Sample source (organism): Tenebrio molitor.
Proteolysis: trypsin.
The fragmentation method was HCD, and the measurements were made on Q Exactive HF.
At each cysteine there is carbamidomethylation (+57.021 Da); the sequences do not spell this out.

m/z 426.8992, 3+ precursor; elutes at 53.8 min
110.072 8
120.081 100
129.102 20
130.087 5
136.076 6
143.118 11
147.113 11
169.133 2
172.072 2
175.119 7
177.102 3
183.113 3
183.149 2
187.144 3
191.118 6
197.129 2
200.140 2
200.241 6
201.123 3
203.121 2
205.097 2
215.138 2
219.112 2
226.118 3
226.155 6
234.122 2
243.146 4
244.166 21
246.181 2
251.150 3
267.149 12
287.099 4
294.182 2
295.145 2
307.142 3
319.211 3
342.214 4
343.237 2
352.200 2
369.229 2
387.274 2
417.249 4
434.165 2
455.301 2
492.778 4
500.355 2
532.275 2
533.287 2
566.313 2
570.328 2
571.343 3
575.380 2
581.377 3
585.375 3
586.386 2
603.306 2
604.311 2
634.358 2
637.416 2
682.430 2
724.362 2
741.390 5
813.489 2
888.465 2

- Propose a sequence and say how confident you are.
  * FFGNDINKVPK (0.99)

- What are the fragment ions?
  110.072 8 unassigned
120.081 100 immonium F
129.102 20 y1-H2O
130.087 5 y1-NH3
136.076 6 unassigned
143.118 11 unassigned
147.113 11 y1
169.133 2 internal VP-CO
172.072 2 internal GN
175.119 7 unassigned
177.102 3 internal FG-CO
183.113 3 unassigned
183.149 2 unassigned
187.144 3 unassigned
191.118 6 unassigned
197.129 2 internal VP
200.140 2 unassigned
200.241 6 unassigned
201.123 3 unassigned
203.121 2 unassigned
205.097 2 internal FG
215.138 2 unassigned
219.112 2 unassigned
226.118 3 unassigned
226.155 6 y2-H2O
234.122 2 unassigned
243.146 4 internal NK
244.166 21 y2
246.181 2 unassigned
251.150 3 unassigned
267.149 12 a2
287.099 4 internal GND
294.182 2 unassigned
295.145 2 b2
307.142 3 unassigned
319.211 3 unassigned
342.214 4 internal NKV
343.237 2 y3
352.200 2 unassigned
369.229 2 unassigned
387.274 2 unassigned
417.249 4 unassigned
434.165 2 internal FGND
455.301 2 internal INKV
492.778 4 y9++
500.355 2 unassigned
532.275 2 unassigned
533.287 2 unassigned
566.313 2 y10++
570.328 2 unassigned
571.343 3 unassigned
575.380 2 unassigned
581.377 3 unassigned
585.375 3 y5
586.386 2 unassigned
603.306 2 unassigned
604.311 2 unassigned
634.358 2 unassigned
637.416 2 unassigned
682.430 2 unassigned
724.362 2 unassigned
741.390 5 unassigned
813.489 2 y7
888.465 2 unassigned